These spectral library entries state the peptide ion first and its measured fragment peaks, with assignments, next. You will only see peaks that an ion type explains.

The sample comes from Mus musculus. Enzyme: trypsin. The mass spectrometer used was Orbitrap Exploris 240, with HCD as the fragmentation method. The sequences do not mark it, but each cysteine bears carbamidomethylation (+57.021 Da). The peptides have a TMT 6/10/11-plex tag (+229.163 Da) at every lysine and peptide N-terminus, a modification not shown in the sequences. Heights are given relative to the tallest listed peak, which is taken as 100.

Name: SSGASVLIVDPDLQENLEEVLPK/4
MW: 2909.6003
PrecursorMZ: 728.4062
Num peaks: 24
183.149 6 LP-CO internal
211.144 5 LP internal
213.087 10 DP internal
228.134 4 NL internal
230.170 23 tag ion
237.168 6 y2++
328.114 8 DPD internal
376.275 36 y1+
454.229 6 PDLQ internal
473.328 100 y2+
532.292 6 b4+
583.271 7 PDLQE internal
586.413 16 y3+
601.314 13 b5-H2O+
619.324 23 b5+
685.482 6 y4+
700.379 8 b6-H2O+
718.392 56 b6+
814.523 5 y5+
831.476 50 b7+
943.563 6 y6+
944.561 12 b8+
1043.631 5 b9+
1158.656 8 b10+
Certainty: near certain

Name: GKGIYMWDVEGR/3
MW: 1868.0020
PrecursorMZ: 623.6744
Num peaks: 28
112.087 8 R-NH3 immonium
136.076 8 Y immonium
158.092 16 y1-NH3+
159.091 15 W immonium
175.119 24 y1+
215.114 10 y2-NH3+
230.170 29 tag ion
232.140 57 y2+
351.239 9 b3++
361.183 7 y3+
407.780 21 b4++
433.154 4 MWD internal
460.251 58 y4+
489.312 35 b5++
554.833 26 b6++
575.278 14 y5+
618.004 5 precursor-NH3+++
647.872 8 b7++
701.470 4 b3+
705.385 100 b8++
754.918 4 b9++
755.422 8 b9++ iso1
761.356 15 y6+
892.398 13 y7+
977.620 4 b5+
1055.462 14 y8+
1168.544 5 y9+
1225.562 8 y10+
Certainty: near certain

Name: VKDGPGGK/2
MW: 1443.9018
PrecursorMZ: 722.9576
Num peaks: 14
230.170 100 tag ion
329.238 11 b1+
376.275 54 y1+
416.266 14 y2-NH3+
433.296 6 y2+
558.842 11 y7++
587.370 9 y4+
644.392 75 y5+
686.493 7 b2+
759.417 10 y6+
801.522 59 b3+
858.545 7 b4+
1012.616 6 b6+
1116.678 8 y7+
Certainty: near certain

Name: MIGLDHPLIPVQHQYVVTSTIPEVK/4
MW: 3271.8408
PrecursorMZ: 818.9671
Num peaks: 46
110.071 33 H immonium
183.149 4 PL-CO internal
199.107 5 PE-CO internal
211.144 9 PL internal
227.102 7 PE internal
230.170 7 tag ion
266.124 4 QH internal
324.228 2 PLI internal
325.187 4 PVQ internal
351.223 15 y4++
361.211 2 b1+
376.275 16 y1+
448.746 21 b6++
462.245 3 PVQH internal
474.294 3 b2+
475.344 21 y2+
497.273 5 b7++
531.315 3 b3+
553.814 22 b8++
560.986 4 b13+++
590.304 7 PVQHQ internal
603.672 25 b14+++
604.386 10 y3+
610.356 23 b9++
644.399 3 b4+
658.026 17 b15+++
691.049 11 b16+++
701.438 100 y4+
708.416 5 b11++
724.071 4 b17+++
753.367 6 PVQHQY internal
759.426 34 b5+
772.446 14 b12++
814.522 6 y5+
840.975 5 b13++
868.490 4 a6+
896.485 24 b6+
905.005 6 b14++
915.570 3 y6+
986.536 5 b15++
1002.603 4 y7+
1036.071 4 b16++
1103.651 4 y8+
1106.622 3 b8+
1202.717 4 y9+
1219.706 11 b9+
Certainty: near certain

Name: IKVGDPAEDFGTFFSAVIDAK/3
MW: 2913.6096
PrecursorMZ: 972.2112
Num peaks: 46
120.081 14 F immonium
230.170 20 tag ion
258.145 2 SAV internal
288.134 5 FGT-H2O internal
306.144 3 FGT internal
315.259 3 a1+
343.254 4 b1+
350.759 3 b2++
376.275 14 y1+
400.294 3 b3++
413.166 3 DPAE internal
428.805 2 b4++
447.312 50 y2+
486.317 100 b5++
534.844 2 b6++
562.339 32 y3+
570.362 9 b7++
629.381 4 KVGD internal
634.883 10 b8++
675.423 38 y4+
692.396 58 b9++
700.511 5 b2+
765.931 14 b10++
774.491 21 y5+
794.441 21 b11++
799.578 4 b3+
835.960 25 b12-H2O++
844.965 24 b12++
845.530 17 y6+
856.601 2 b4+
909.494 7 b13-H2O++
918.499 10 b13++
932.560 27 y7+
992.035 4 b14++
1026.544 6 b15-H2O++
1035.551 3 b15++
1062.062 2 b16-H2O++
1079.628 16 y8+
1139.718 3 b7+
1226.697 6 y9+
1268.759 3 b8+
1327.743 3 y10+
1383.787 8 b9+
1384.776 8 y11+
1531.840 3 y12+
1587.881 2 b11+
Certainty: near certain